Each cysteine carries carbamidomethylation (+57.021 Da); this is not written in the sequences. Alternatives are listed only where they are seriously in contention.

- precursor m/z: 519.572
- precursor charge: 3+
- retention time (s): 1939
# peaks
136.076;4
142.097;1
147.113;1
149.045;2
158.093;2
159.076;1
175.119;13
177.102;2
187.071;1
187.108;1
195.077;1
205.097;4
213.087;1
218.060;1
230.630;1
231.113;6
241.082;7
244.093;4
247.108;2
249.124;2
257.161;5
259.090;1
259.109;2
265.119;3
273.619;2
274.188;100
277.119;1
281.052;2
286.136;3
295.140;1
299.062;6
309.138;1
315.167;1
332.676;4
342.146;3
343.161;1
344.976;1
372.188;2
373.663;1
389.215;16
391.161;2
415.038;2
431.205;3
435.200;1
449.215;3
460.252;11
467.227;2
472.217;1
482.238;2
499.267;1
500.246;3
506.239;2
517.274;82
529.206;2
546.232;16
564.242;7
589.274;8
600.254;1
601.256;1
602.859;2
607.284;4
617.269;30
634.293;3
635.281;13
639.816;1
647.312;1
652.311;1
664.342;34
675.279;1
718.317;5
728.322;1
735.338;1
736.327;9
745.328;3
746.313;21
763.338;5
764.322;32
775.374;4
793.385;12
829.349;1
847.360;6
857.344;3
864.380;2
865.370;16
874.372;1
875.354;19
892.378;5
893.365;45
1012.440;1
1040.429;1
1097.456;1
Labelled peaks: y1 +R at 175.12, y2 +V at 274.19, y3 +D at 389.22, y4 +A at 460.25, y4^2+ at 230.63, y5 +G at 517.27, y6 +F at 664.34, y6^2+ at 332.68, y7 +E at 793.39, b3 +EYR at 449.22, b4 +D at 564.24, b5 +A at 635.28, b6 +Q(+0.98) at 764.32, b7 +E at 893.37, b8 +F at 1040.43, b9 +G at 1097.46, y1-NH3 at 158.09, y2-NH3 at 257.16, y3-NH3 at 372.19, y5-H2O at 499.27, y5-NH3 at 500.25, y6-NH3 at 647.31, y7-H2O at 775.37, b3-H2O at 431.21, b4-H2O at 546.23, b4-H2O^2+ at 273.62, b5-H2O at 617.27, b5-H2O^2+ at 309.14, b6-H2O at 746.31, b6-H2O^2+ at 373.66, b7-H2O at 875.35, a2 at 265.12, a5 at 607.28, a6 at 736.33, a7 at 865.37, a8 at 1012.44, int DA-CO at 159.08, int FG-CO at 177.10, int DA at 187.07, int FG at 205.10, int GAD at 244.09, int EF-CO at 249.12, int EF-H2O at 259.11, int EF at 277.12, int GADV at 343.16, int FGAD at 391.16, int YRD at 435.20, int RDAQ(+0.98) at 472.22, int YRDA at 506.24, Imm-Y at 136.08
Leading candidate: EYRDAQ(+0.98)EFGADVR
Match confidence: 99%
Alternative assignments: none close
Mods: deamidation on Q6
Order not fixed by the main ion series: E1-R3

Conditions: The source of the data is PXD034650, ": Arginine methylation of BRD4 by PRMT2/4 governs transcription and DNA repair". The analysed material came from Homo sapiens. The sample: strain: HEK293T; material: Myc-BRD4 immunoprecipitate gel band; genotype: overexpression of Myc-BRD4. The proteins underwent trypsin digestion. Run on Orbitrap Fusion Lumos, fragmented with HCD.